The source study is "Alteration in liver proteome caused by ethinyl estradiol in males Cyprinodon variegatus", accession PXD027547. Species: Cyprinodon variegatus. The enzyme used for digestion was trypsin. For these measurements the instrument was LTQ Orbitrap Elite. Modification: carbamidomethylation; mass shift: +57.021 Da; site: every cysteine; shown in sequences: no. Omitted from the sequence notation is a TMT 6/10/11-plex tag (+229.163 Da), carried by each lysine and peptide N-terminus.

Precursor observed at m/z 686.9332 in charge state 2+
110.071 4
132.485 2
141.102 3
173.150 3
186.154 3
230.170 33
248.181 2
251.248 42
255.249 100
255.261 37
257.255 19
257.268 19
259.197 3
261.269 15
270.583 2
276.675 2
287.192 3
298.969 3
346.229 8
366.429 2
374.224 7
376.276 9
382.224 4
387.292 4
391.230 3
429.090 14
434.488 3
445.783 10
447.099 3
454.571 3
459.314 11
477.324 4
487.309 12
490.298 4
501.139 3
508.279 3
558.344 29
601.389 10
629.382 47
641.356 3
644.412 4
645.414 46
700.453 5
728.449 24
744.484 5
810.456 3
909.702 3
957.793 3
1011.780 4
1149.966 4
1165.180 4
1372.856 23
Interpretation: GSLAAVPATK
ID confidence: 99%
Modifications: only the fixed ones; Elemental formula: C56[13C]8H111N13[15N]2O17; Calculated mass: 1371.8491 Da; Precursor error: +2.0 ppm; Intensity explained: 45%; Protein: acetyl-CoA C-acetyltransferase (A0A3Q2DB27); Protein positions: 50-59
Fragment assignments: 230.170 [cleaved tag], 259.197 [a1], 287.192 [b1], 346.229 [a2], 374.224 [b2], 376.276 [y1], 459.314 [a3], 477.324 [y2], 487.309 [b3], 558.344 [b4], 601.389 [a5], 629.382 [b5], 645.414 [y4], 700.453 [a6], 728.449 [b6], 744.484 [y5], 1372.856 [prec]